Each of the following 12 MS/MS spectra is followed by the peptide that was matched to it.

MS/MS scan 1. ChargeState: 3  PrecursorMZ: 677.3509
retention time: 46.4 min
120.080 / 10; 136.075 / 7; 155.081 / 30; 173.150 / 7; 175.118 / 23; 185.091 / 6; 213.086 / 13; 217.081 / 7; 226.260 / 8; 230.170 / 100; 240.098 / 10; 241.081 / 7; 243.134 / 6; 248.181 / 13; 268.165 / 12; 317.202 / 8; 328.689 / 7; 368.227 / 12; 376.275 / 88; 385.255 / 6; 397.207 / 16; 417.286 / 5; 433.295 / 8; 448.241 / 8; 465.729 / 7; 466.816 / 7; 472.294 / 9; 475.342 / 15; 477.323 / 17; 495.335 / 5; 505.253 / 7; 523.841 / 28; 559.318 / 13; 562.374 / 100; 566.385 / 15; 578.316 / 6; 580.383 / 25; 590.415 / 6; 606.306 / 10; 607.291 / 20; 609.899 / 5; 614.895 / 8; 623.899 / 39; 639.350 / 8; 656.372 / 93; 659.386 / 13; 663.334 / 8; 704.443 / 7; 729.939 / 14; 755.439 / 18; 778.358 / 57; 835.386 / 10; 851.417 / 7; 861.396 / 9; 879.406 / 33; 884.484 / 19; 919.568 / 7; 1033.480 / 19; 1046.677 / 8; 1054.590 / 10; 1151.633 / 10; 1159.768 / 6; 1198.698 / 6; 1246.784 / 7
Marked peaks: 175.118 -> y1; 385.255 -> y3; 559.318 -> y5; 656.372 -> y6; 328.689 -> y6^2; 755.439 -> y7; 884.484 -> y8; 1054.590 -> y10; 1151.633 -> y11; 317.202 -> b1; 448.241 -> b2; 606.306 -> b4; 663.334 -> b5; 778.358 -> b6; 879.406 -> b7; 1033.480 -> b9; 368.227 -> y3-NH3; 639.350 -> y6-NH3; 861.396 -> b7-H2O; 578.316 -> a4; 851.417 -> a7; 268.165 -> int PGL; 397.207 -> int PGLE; 230.170 -> cleaved tag
Peptide: [TMT6plex]-SMGTGDTPGLEVPSSPLR (confident, 99%)
Molecular formula: C83[13C]4H145N22[15N]O30S
Matched intensity: 45%
Backbone bonds with an ion: 14 of 17
Protein: Zinc finger C3HC-type protein 1 (ZC3HC1, Q86WB0)

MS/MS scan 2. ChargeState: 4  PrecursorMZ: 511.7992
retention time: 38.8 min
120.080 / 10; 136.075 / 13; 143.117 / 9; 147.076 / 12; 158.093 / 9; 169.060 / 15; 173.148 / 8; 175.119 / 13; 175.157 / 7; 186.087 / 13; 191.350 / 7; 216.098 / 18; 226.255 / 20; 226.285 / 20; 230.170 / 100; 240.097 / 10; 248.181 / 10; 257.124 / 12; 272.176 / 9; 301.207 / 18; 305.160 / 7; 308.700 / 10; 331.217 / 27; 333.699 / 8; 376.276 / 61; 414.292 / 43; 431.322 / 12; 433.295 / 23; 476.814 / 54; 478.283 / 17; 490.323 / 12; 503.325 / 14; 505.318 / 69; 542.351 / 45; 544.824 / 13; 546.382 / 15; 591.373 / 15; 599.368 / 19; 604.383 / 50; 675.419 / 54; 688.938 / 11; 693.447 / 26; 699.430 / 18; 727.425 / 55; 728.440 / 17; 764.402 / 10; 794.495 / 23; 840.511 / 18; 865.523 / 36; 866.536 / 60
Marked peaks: 376.276 -> y1; 505.318 -> y2; 604.383 -> y3; 675.419 -> y4; 301.207 -> b1; 414.292 -> b2; 542.351 -> b3; 599.368 -> b4; 727.425 -> b5; 840.511 -> b6; 699.430 -> a5; 230.170 -> cleaved tag
Peptide: [TMT6plex]-ALQGQISSQQVAVEK[TMT6plex] (confident, 99%)
Molecular formula: C83[13C]8H156N22[15N]2O28
Matched intensity: 47%
Backbone bonds with an ion: 10 of 14
Protein: Dystonin (DST, Q03001)

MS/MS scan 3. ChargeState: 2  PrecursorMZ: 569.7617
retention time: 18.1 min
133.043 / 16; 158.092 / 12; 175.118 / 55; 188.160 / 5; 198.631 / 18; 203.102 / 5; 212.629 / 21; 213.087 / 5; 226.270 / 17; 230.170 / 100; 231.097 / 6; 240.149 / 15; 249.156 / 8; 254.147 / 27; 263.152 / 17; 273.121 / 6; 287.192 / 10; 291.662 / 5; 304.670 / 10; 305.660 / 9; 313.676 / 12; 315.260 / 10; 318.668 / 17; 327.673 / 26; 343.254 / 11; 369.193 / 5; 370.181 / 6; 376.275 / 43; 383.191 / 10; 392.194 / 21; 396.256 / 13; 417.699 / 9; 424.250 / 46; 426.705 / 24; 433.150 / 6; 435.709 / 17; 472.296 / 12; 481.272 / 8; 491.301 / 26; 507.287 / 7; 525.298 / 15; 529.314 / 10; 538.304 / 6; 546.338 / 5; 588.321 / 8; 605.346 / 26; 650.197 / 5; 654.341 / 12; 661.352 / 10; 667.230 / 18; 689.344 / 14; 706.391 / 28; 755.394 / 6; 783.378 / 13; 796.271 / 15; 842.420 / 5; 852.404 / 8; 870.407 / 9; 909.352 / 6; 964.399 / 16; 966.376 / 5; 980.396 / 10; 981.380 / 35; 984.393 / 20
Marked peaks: 175.118 -> y1; 667.230 -> y5; 796.271 -> y6; 343.254 -> b1; 472.296 -> b2; 529.314 -> b3; 689.344 -> b4; 964.399 -> b6; 158.092 -> y1-NH3; 273.121 -> y2-NH3; 433.150 -> y3-NH3; 650.197 -> y5-NH3; 315.260 -> a1; 661.352 -> a4; 133.043 -> immonium C(cam); 230.170 -> cleaved tag
Peptide: [TMT6plex]-IEGC[Carbamidomethyl]C[Carbamidomethyl]DR (confident, 99%)
Molecular formula: C41[13C]4H76N13[15N]O16S2
Matched intensity: 32%
Backbone bonds with an ion: 5 of 6
Protein: Trafficking protein particle complex subunit 10 (TRAPPC10, P48553)

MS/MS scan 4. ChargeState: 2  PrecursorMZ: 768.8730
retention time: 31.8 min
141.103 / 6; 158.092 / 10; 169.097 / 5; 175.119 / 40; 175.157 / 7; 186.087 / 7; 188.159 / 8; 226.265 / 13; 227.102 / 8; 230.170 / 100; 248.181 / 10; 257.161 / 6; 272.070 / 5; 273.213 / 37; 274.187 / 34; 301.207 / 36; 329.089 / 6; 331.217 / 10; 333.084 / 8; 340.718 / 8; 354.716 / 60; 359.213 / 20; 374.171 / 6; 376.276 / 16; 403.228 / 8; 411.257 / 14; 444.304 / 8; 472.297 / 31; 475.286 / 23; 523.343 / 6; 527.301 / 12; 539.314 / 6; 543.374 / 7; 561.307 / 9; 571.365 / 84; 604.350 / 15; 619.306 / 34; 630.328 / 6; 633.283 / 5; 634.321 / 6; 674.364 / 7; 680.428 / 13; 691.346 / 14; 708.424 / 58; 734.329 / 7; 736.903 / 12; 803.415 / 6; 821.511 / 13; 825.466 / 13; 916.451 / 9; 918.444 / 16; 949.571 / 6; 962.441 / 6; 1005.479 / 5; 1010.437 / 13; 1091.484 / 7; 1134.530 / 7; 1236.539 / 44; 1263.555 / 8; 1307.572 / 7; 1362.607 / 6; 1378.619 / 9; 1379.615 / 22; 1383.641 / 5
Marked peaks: 175.119 -> y1; 274.187 -> y2; 403.228 -> y3; 619.306 -> y5; 734.329 -> y6; 1010.437 -> y8; 1236.539 -> y10; 301.207 -> b1; 527.301 -> b3; 674.364 -> b4; 803.415 -> b5; 918.444 -> b6; 1005.479 -> b7; 1134.530 -> b8; 1263.555 -> b9; 1362.607 -> b10; 158.092 -> y1-NH3; 257.161 -> y2-NH3; 273.213 -> a1; 374.171 -> int PEF; 230.170 -> cleaved tag
Peptide: [TMT6plex]-APEFEDSEEVR (confident, 99%)
Molecular formula: C63[13C]4H102N15[15N]O25
Matched intensity: 42%
Backbone bonds with an ion: 9 of 10
Protein: Twinkle mtDNA helicase (TWNK, Q96RR1)

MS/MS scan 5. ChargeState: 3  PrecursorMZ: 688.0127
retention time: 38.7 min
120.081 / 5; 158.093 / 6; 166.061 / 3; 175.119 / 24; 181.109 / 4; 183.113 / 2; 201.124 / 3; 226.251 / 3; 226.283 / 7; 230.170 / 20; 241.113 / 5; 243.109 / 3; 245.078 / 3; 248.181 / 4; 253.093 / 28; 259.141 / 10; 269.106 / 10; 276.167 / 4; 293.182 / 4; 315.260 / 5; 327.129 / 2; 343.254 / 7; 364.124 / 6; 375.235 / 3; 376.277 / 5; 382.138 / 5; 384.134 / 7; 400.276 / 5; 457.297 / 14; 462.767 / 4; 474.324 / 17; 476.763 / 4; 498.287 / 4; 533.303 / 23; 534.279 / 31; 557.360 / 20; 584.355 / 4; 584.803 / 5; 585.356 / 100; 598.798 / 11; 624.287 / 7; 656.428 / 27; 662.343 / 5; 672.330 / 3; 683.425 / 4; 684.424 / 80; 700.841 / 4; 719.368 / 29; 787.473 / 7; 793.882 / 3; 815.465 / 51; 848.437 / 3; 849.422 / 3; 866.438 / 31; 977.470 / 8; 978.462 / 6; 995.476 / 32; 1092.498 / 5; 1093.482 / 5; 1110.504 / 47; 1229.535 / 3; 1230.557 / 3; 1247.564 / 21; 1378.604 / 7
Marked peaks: 175.119 -> y1; 276.167 -> y2; 375.235 -> y3; 533.303 -> y5; 662.343 -> y6; 719.368 -> y7; 866.438 -> y8; 995.476 -> y9; 1110.504 -> y10; 1247.564 -> y11; 624.287 -> y11^2; 1378.604 -> y12; 343.254 -> b1; 400.276 -> b2; 457.297 -> b3; 585.356 -> b4; 684.424 -> b5; 815.465 -> b6; 476.763 -> b7^2; 534.279 -> b8^2; 598.798 -> b9^2; 672.330 -> b10^2; 700.841 -> b11^2; 793.882 -> b13^2; 158.093 -> y1-NH3; 259.141 -> y2-NH3; 977.470 -> y9-H2O; 1092.498 -> y10-H2O; 1093.482 -> y10-NH3; 315.260 -> a1; 557.360 -> a4; 656.428 -> a5; 787.473 -> a6; 183.113 -> int TV-H2O; 201.124 -> int TV; 241.113 -> int MH-CO; 243.109 -> int GGQ; 245.078 -> int DE; 253.093 -> int HD; 269.106 -> int MH; 364.124 -> int HDE-H2O; 382.138 -> int HDE; 384.134 -> int MHD; 120.081 -> immonium F; 230.170 -> cleaved tag
Peptide: [TMT6plex]-LGGQVMHDEFGEGTVTR (confident, 99%)
Molecular formula: C85[13C]4H141N24[15N]O29S
Matched intensity: 89%
Backbone bonds with an ion: 16 of 16
Protein: E3 ubiquitin-protein ligase HERC2 (HERC2, O95714)

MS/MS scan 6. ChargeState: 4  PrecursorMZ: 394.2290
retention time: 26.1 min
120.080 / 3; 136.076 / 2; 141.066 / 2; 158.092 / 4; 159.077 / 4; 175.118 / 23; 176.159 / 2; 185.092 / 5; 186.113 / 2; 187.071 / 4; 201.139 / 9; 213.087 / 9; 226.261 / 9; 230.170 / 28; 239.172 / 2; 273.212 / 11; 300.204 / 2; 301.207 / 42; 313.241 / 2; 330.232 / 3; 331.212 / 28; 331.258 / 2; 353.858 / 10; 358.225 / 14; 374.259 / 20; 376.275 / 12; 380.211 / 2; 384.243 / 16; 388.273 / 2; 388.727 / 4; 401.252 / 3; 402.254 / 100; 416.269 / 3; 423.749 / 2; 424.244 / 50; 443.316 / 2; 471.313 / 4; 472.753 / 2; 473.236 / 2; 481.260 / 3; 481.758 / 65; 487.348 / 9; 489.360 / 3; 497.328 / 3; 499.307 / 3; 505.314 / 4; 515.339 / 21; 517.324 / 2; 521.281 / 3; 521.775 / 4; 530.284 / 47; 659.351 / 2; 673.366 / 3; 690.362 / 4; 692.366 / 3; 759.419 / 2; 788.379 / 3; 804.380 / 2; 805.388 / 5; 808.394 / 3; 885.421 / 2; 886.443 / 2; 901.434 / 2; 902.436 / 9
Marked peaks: 175.118 -> y1; 331.212 -> y3^2; 388.727 -> y4^2; 424.244 -> y5^2; 481.758 -> y6^2; 530.284 -> y7^2; 353.858 -> y7^3; 301.207 -> b1; 402.254 -> b2; 515.339 -> b3; 158.092 -> y1-NH3; 759.419 -> y4-NH3; 380.211 -> y4-NH3^2; 472.753 -> y6-H2O^2; 521.281 -> y7-H2O^2; 521.775 -> y7-NH3^2; 384.243 -> b2-H2O; 497.328 -> b3-H2O; 273.212 -> a1; 374.259 -> a2; 487.348 -> a3; 159.077 -> int DA-CO; 185.092 -> int PD-CO; 187.071 -> int DA; 213.087 -> int PD; 659.351 -> int DADK[TMT6plex]; 673.366 -> int ADK[TMT6plex]E; 230.170 -> cleaved tag
Peptide: [TMT6plex]-ATLPDADK[TMT6plex]ER (confident, 99%)
Molecular formula: C62[13C]8H118N16[15N]2O22
Matched intensity: 79%
Backbone bonds with an ion: 8 of 9
Protein: Alpha-actinin-1 (ACTN1, P12814)

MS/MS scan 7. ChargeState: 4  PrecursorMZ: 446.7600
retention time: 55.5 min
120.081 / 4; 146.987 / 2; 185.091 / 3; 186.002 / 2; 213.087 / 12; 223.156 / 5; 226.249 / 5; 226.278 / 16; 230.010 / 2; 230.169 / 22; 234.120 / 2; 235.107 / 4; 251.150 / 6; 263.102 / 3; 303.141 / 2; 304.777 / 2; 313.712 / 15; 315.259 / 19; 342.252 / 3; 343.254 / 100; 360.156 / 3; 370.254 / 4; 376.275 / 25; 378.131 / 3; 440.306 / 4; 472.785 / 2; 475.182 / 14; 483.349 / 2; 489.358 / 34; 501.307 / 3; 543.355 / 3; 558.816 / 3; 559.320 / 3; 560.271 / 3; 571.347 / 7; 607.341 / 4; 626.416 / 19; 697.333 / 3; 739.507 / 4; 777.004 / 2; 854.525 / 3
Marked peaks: 376.275 -> y1; 489.358 -> y2; 626.416 -> y3; 313.712 -> y3^2; 739.507 -> y4; 370.254 -> y4^2; 854.525 -> y5; 501.307 -> y6^2; 558.816 -> y7^2; 607.341 -> y8^2; 343.254 -> b1; 440.306 -> b2; 571.347 -> b3; 315.259 -> a1; 543.355 -> a3; 185.091 -> int PD-CO; 213.087 -> int PD; 223.156 -> int LH-CO; 235.107 -> int DF-CO; 251.150 -> int LH; 263.102 -> int DF; 360.156 -> int PDF; 378.131 -> int DFD; 475.182 -> int PDFD; 120.081 -> immonium F; 230.169 -> cleaved tag; 559.320 -> y7^2 M+1
Peptide: [TMT6plex]-IPMPDFDLHLK[TMT6plex] (confident, 99%)
Molecular formula: C78[13C]8H136N16[15N]2O20S
Matched intensity: 87%
Backbone bonds with an ion: 10 of 10
Protein: Neuroblast differentiation-associated protein AHNAK (AHNAK, Q09666)

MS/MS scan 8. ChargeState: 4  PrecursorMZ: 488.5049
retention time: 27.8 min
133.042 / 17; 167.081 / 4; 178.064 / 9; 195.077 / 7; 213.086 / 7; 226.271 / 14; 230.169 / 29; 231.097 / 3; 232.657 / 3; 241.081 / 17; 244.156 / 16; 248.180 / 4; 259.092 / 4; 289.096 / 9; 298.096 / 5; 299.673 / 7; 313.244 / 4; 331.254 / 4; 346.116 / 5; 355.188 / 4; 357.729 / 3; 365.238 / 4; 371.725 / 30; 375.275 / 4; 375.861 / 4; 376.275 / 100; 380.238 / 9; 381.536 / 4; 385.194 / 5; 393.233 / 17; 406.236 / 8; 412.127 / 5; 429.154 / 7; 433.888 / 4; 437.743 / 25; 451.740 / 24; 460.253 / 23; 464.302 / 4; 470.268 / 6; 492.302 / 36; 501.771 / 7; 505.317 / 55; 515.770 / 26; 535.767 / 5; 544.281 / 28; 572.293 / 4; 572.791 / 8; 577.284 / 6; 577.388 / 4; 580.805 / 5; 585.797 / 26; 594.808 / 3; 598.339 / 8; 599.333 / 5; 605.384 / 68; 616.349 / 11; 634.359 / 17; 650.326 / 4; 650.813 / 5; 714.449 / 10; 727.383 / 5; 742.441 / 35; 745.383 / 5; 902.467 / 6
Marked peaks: 376.275 -> y1; 505.317 -> y2; 634.359 -> y3; 393.233 -> b1; 492.302 -> b2; 605.384 -> b3; 742.441 -> b4; 371.725 -> b4^2; 902.467 -> b5; 451.740 -> b5^2; 515.770 -> b6^2; 544.281 -> b7^2; 594.808 -> b8^2; 244.156 -> y2-H2O^2; 616.349 -> y3-H2O; 535.767 -> b7-NH3^2; 585.797 -> b8-H2O^2; 650.326 -> b9-H2O^2; 650.813 -> b9-NH3^2; 365.238 -> a1; 464.302 -> a2; 577.388 -> a3; 714.449 -> a4; 213.086 -> int TE-H2O; 231.097 -> int TE; 241.081 -> int EE-H2O; 259.092 -> int EE; 289.096 -> int C[Carbamidomethyl]Q; 298.096 -> int HC[Carbamidomethyl]; 346.116 -> int C[Carbamidomethyl]QG; 133.042 -> immonium C(cam); 230.169 -> cleaved tag
Peptide: [TMT6plex]-YVLHC[Carbamidomethyl]QGTEEEK[TMT6plex] (confident, 99%)
Molecular formula: C79[13C]8H137N19[15N]2O27S
Matched intensity: 74%
Backbone bonds with an ion: 11 of 11
Protein: Eukaryotic peptide chain release factor subunit 1 (ETF1, P62495)

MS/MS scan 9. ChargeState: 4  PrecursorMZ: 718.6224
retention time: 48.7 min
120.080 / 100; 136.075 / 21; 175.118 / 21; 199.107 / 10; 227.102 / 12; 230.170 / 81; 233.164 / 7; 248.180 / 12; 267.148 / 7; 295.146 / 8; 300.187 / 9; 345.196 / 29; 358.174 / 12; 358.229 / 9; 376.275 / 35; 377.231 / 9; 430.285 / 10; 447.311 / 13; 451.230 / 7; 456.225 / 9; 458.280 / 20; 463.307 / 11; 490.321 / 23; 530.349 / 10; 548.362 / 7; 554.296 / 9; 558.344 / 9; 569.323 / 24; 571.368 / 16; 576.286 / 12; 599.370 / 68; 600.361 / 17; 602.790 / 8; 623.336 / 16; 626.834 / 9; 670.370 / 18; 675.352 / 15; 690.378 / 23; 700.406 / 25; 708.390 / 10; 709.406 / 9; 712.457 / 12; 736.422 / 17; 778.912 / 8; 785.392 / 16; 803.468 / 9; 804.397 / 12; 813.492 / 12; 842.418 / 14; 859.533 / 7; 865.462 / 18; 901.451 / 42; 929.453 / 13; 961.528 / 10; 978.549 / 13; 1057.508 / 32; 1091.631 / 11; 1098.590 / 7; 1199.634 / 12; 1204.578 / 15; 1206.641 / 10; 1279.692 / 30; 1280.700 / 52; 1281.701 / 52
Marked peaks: 175.118 -> y1; 576.286 -> y4; 675.352 -> y5; 804.397 -> y6; 901.451 -> y7; 451.230 -> y7^2; 490.321 -> b2; 961.528 -> b6; 1098.590 -> b7; 1199.634 -> b8; 778.912 -> b11^2; 295.146 -> y2-NH3; 358.174 -> int PPY; 120.080 -> immonium F; 136.075 -> immonium Y; 230.170 -> cleaved tag
Peptide: [TMT6plex]-FIPPNYHTPPYLTAEPEVTYHR (fairly confident, 90%)
Molecular formula: C133[13C]4H196N31[15N]O36
Matched intensity: 33%
Backbone bonds with an ion: 10 of 21
Protein: [Pyruvate dehydrogenase [acetyl-transferring]]-phosphatase 1, mitochondrial (PDP1, Q9P0J1)

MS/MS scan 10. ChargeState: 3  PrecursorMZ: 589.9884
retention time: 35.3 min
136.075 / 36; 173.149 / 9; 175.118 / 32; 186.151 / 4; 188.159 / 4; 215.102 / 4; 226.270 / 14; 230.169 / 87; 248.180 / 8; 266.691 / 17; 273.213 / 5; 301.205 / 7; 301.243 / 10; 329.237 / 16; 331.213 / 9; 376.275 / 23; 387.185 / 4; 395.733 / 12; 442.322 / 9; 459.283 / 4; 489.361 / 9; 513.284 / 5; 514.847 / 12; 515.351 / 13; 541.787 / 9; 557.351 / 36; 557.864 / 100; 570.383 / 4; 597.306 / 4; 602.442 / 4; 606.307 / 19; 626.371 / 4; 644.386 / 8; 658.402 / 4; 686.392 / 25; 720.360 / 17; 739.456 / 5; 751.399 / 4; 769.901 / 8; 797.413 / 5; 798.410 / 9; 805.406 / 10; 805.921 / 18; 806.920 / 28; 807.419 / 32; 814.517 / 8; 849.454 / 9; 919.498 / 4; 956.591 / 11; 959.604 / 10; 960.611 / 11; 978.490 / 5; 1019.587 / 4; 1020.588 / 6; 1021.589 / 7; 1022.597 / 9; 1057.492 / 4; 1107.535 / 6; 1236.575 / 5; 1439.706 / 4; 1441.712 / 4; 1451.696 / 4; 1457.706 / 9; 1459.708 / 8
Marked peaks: 175.118 -> y1; 266.691 -> y2^2; 331.213 -> y3^2; 395.733 -> y4^2; 919.498 -> y5; 541.787 -> y6^2; 606.307 -> y7^2; 1439.706 -> y9; 720.360 -> y9^2; 329.237 -> b1; 442.322 -> b2; 557.351 -> b3; 686.392 -> b4; 849.454 -> b5; 978.490 -> b6; 1107.535 -> b7; 1236.575 -> b8; 797.413 -> b9^2; 515.351 -> y2-NH3; 644.386 -> y3-NH3; 597.306 -> y7-H2O^2; 301.243 -> a1; 136.075 -> immonium Y; 230.169 -> cleaved tag
Peptide: [TMT6plex]-VLDEYEEEK[TMT6plex]R (confident, 99%)
Molecular formula: C72[13C]8H128N16[15N]2O26
Matched intensity: 48%
Backbone bonds with an ion: 9 of 9
Protein: Nesprin-2 (SYNE2, Q8WXH0)

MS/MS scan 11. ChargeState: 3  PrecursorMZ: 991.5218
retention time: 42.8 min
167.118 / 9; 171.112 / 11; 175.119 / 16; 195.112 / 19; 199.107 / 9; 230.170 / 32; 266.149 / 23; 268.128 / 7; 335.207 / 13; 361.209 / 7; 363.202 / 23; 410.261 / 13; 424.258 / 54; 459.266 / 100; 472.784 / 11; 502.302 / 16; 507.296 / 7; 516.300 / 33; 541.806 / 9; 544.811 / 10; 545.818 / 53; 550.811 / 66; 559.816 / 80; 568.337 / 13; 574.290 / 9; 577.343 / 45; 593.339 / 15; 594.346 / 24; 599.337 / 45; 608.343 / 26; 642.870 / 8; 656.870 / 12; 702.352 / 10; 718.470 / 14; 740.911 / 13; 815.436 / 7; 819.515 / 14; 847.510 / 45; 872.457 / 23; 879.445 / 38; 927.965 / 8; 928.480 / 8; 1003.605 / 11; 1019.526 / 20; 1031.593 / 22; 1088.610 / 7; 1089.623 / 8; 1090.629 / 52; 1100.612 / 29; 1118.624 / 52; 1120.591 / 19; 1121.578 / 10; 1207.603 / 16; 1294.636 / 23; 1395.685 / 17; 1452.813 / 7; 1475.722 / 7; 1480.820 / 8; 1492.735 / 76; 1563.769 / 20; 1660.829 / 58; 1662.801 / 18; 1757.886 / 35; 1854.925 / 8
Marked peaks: 175.119 -> y1; 459.266 -> y4; 574.290 -> y5; 702.352 -> y6; 815.436 -> y7; 872.457 -> y8; 1019.526 -> y9; 1207.603 -> y11; 1294.636 -> y12; 1395.685 -> y13; 1492.735 -> y14; 1563.769 -> y15; 1660.829 -> y16; 1757.886 -> y17; 879.445 -> y17^2; 1854.925 -> y18; 927.965 -> y18^2; 361.209 -> b1; 718.470 -> b2; 847.510 -> b3; 424.258 -> b3^2; 472.784 -> b4^2; 1031.593 -> b5; 516.300 -> b5^2; 1118.624 -> b6; 559.816 -> b6^2; 608.343 -> b7^2; 656.870 -> b8^2; 1480.820 -> b10; 740.911 -> b10^2; 1475.722 -> y14-NH3; 507.296 -> b5-H2O^2; 1100.612 -> b6-H2O; 550.811 -> b6-H2O^2; 599.337 -> b7-H2O^2; 819.515 -> a3; 1003.605 -> a5; 1090.629 -> a6; 167.118 -> int PP-CO; 171.112 -> int GL; 195.112 -> int PP; 199.107 -> int PT; 266.149 -> int PPA; 363.202 -> int PPPA; 230.170 -> cleaved tag
Peptide: [TMT6plex]-MK[TMT6plex]EPSSPPPAPTSSTFGLQDGNLR (confident, 99%)
Molecular formula: C124[13C]8H212N32[15N]2O41S
Matched intensity: 80%
Backbone bonds with an ion: 20 of 23
Protein: MICOS complex subunit MIC25 (CHCHD6, Q9BRQ6)

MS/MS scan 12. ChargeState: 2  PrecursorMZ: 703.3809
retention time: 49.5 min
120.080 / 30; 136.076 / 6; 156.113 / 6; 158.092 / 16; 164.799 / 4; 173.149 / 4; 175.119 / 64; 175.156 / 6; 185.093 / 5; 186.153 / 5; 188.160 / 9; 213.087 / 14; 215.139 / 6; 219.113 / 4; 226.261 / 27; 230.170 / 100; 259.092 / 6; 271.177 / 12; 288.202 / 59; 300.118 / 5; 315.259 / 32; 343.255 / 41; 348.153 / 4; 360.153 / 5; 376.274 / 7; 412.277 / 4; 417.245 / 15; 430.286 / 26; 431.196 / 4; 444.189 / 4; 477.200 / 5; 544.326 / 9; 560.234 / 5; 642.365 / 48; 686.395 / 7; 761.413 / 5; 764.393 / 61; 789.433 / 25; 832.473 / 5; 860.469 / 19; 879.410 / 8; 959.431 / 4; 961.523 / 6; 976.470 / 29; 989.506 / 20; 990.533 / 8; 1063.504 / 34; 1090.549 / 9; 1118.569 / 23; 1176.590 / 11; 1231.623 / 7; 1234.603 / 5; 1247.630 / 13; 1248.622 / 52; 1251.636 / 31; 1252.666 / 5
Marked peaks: 175.119 -> y1; 288.202 -> y2; 417.245 -> y3; 764.393 -> y6; 976.470 -> y8; 1063.504 -> y9; 343.255 -> b1; 430.286 -> b2; 642.365 -> b4; 789.433 -> b5; 860.469 -> b6; 989.506 -> b7; 158.092 -> y1-NH3; 271.177 -> y2-NH3; 412.277 -> b2-H2O; 315.259 -> a1; 832.473 -> a6; 961.523 -> a7; 185.093 -> int SP; 213.087 -> int PD; 219.113 -> int FA; 259.092 -> int EE; 300.118 -> int SPD; 348.153 -> int FAE; 360.153 -> int PDF; 477.200 -> int FAEE; 560.234 -> int PDFAE; 120.080 -> immonium F; 230.170 -> cleaved tag
Peptide: [TMT6plex]-LSPDFAEELR (confident, 99%)
Molecular formula: C60[13C]4H101N14[15N]O20
Matched intensity: 71%
Backbone bonds with an ion: 8 of 9

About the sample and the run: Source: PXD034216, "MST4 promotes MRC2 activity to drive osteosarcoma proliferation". The sample analysed here came from Homo sapiens. Experimental condition: strain: SaOS-2; material: osteosarcoma cells; tmt mix: MST4 overexpression and empty vector control, three replicates each. Digest: trypsin. Peptides were fragmented with HCD and the spectra were recorded on Orbitrap Fusion.